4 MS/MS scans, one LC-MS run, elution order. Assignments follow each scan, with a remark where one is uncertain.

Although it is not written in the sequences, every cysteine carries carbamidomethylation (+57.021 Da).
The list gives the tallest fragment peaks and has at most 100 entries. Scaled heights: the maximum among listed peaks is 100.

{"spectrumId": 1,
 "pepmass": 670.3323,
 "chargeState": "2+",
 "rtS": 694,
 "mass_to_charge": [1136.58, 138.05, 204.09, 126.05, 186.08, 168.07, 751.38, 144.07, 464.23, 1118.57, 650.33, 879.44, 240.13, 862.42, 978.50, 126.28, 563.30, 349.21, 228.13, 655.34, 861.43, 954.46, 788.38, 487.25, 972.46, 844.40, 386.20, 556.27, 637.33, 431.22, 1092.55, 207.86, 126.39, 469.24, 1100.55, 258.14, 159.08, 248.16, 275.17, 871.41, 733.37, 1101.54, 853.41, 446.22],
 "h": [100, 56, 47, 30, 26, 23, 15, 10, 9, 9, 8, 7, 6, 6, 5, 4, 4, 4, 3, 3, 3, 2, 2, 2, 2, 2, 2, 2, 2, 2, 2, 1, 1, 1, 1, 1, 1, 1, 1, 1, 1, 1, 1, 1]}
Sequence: GTVQTSVDTTK + O-linked sugar of composition HexNAc1 (+203.079 Da) (site open) [high]
Measured neutral mass: 1338.650 Da
Fragment annotation: 138.05 is HexNAc fragment oxonium, 144.07 is HexNAc fragment oxonium, 159.08 is b(2), 168.07 is HexNAc-2H2O oxonium, 186.08 is HexNAc-H2O oxonium, 204.09 is HexNAc oxonium, 228.13 is internal-VQ, 240.13 is b(3)-H2O, 248.16 is y(2), 258.14 is b(3), 349.21 is y(3), 386.20 is b(4), 431.22 is y(8)-H2O++, 446.22 is y(4)-H2O, 464.23 is y(4), 469.24 is b(5)-H2O, 487.25 is b(5), 556.27 is b(6)-H2O, 563.30 is y(5), 650.33 is y(6), 655.34 is b(7)-H2O, 733.37 is y(7)-H2O, 751.38 is y(7), 788.38 is b(8), 861.43 is y(8)-H2O, 862.42 is y(8)-NH3, 871.41 is b(9)-H2O, 879.44 is y(8), 972.46 is b(10)-H2O, 978.50 is y(9), 1136.58 is Y0

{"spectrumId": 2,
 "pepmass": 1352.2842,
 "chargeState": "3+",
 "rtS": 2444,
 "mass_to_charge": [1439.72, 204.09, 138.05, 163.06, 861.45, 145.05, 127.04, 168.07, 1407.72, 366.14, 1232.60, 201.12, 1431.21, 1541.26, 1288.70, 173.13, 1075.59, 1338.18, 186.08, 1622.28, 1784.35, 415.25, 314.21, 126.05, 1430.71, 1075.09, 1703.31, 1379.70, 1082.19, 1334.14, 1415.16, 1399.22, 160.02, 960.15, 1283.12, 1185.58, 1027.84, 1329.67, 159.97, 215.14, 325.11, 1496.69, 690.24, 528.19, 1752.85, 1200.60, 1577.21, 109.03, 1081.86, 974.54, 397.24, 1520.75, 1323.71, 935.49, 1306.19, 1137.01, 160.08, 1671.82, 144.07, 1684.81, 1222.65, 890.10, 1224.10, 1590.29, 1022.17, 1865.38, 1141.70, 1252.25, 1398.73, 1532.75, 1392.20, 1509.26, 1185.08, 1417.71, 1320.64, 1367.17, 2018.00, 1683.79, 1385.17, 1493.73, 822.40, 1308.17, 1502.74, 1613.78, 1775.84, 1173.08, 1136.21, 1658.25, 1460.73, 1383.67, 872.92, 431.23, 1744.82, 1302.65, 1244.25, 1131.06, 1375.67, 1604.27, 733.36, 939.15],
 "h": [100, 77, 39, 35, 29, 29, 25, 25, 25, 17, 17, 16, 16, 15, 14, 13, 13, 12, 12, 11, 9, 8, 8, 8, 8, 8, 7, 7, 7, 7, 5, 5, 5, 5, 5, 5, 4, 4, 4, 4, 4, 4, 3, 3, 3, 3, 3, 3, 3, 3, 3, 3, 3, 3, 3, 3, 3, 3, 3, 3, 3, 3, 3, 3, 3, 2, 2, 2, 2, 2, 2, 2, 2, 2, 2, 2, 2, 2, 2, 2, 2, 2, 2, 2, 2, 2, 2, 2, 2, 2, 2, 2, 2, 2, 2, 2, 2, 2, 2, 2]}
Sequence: TVLTPATNHM[+15.9949]GN[+1378.4757]VTFTIPANREFK with an M+1 precursor [high]
Intensity explained: 58%; Protein match: Complement C3 (C3, P01024); Organism: Homo sapiens; Measured neutral mass: 4053.831 Da (M+1 peak)
Fragment annotation: 138.05 is HexNAc fragment oxonium, 144.07 is HexNAc fragment oxonium, 168.07 is HexNAc-2H2O oxonium, 173.13 is a(2), 186.08 is HexNAc-H2O oxonium, 201.12 is b(2), 204.09 is HexNAc oxonium, 215.14 is internal-LT, 314.21 is b(3), 366.14 is HexHexNAc oxonium, 397.24 is b(4)-H2O, 415.25 is b(4), 431.23 is y(7)++, 528.19 is Hex2HexNAc oxonium, 861.45 is y(7), 935.49 is b(9), 960.15 is Y1+++, 974.54 is y(8), 1027.84 is Y2+++, 1075.59 is y(9), 1081.86 is Y3+++, 1082.19 is Y3+++ M+1, 1131.06 is y(20)++, 1173.08 is y(21)-NH3++, 1222.65 is y(10), 1323.71 is y(11), 1338.18 is Y0++, 1439.72 is Y1++, 1541.26 is Y2++, 1622.28 is Y3++, 1684.81 is b(16)-NH3, 1703.31 is Y4++, 1784.35 is Y5++

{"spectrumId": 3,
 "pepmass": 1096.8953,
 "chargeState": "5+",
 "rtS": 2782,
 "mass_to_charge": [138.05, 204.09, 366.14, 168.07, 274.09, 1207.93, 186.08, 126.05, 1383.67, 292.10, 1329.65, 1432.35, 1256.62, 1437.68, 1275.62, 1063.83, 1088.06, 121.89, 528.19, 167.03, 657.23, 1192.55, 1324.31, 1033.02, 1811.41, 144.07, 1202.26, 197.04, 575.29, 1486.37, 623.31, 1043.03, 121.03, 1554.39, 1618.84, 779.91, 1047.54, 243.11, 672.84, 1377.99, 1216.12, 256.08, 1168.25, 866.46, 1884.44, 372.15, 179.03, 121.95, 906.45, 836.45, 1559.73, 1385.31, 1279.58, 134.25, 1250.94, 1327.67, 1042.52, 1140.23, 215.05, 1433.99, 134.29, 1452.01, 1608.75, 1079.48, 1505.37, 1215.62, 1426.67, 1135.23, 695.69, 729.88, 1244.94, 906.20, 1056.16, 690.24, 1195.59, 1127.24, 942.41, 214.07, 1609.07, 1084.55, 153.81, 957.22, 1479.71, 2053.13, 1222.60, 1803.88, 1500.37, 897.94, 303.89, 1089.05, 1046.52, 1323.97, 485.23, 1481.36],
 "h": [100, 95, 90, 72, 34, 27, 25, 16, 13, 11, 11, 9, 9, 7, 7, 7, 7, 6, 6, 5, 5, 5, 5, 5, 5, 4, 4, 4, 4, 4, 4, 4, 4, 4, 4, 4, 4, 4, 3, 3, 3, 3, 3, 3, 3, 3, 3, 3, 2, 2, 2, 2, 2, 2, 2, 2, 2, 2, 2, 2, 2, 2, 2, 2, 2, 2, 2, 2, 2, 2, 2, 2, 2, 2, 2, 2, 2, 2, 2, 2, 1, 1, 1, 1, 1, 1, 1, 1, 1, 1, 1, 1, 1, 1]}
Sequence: NQELEDNVHISPN[+2059.7349]GSIITIVGTRPSNHGTYR with an M+2 precursor [high]
Intensity explained: 76%; Protein match: Basement membrane-specific heparan sulfate proteoglycan core protein (HSPG2, P98160); Organism: Homo sapiens; Measured neutral mass: 5479.440 Da (M+2 peak)
Fragment annotation: 138.05 is HexNAc fragment oxonium, 144.07 is HexNAc fragment oxonium, 168.07 is HexNAc-2H2O oxonium, 186.08 is HexNAc-H2O oxonium, 204.09 is HexNAc oxonium, 243.11 is b(2), 274.09 is NeuAc-H2O oxonium, 292.10 is NeuAc oxonium, 366.14 is HexHexNAc oxonium, 372.15 is b(3), 485.23 is b(4), 528.19 is Hex2HexNAc oxonium, 623.31 is y(11)++, 657.23 is HexHexNAcNeuAc oxonium, 672.84 is y(12)++, 779.91 is y(14)++, 836.45 is y(15)++, 906.20 is Y1++++, 906.45 is Y1++++ M+1, 942.41 is b(8), 1079.48 is b(9), 1140.23 is Y0+++, 1192.55 is b(10), 1207.93 is Y1+++, 1256.62 is Y1+Fuc+++, 1275.62 is Y2+++, 1279.58 is b(11), 1324.31 is Y2+Fuc+++, 1329.65 is Y3+++, 1383.67 is Y4+++, 1437.68 is Y5+++, 1811.41 is Y1++, 1884.44 is Y1+Fuc++

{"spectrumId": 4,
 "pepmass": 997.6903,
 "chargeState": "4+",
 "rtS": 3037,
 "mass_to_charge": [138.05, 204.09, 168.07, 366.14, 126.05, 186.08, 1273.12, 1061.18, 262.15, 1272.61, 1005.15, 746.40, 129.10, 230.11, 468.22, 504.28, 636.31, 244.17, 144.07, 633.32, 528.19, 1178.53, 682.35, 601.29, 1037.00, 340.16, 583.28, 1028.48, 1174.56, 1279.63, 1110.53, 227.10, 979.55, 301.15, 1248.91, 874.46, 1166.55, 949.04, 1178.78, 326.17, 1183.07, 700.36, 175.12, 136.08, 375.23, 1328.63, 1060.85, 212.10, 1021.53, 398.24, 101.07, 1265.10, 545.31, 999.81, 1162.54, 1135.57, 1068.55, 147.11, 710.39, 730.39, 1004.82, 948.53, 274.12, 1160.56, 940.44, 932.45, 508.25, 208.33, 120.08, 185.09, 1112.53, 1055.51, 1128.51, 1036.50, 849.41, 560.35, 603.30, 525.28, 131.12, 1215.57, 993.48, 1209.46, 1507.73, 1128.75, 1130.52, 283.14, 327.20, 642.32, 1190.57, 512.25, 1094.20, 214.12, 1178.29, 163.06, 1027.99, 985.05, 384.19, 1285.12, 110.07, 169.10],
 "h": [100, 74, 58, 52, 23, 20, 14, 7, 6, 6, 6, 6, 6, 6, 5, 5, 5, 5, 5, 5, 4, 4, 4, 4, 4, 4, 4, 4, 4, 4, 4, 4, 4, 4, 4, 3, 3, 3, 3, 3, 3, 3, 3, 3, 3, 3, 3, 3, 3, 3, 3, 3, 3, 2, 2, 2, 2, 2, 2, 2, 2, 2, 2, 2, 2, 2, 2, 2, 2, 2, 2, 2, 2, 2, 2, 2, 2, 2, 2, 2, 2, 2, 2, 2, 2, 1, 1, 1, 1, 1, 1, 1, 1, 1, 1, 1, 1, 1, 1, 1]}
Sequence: none found
Measured neutral mass: 3986.732 Da

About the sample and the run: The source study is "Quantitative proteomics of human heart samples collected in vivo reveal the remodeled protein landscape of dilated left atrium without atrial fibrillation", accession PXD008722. Sample from Homo sapiens. Recorded for this sample: material: right atrium biopsy; clinical group: mitral valve regurgitation; fraction: 3. Protein digestion was performed with trypsin. Instrument and fragmentation method: Q Exactive, HCD.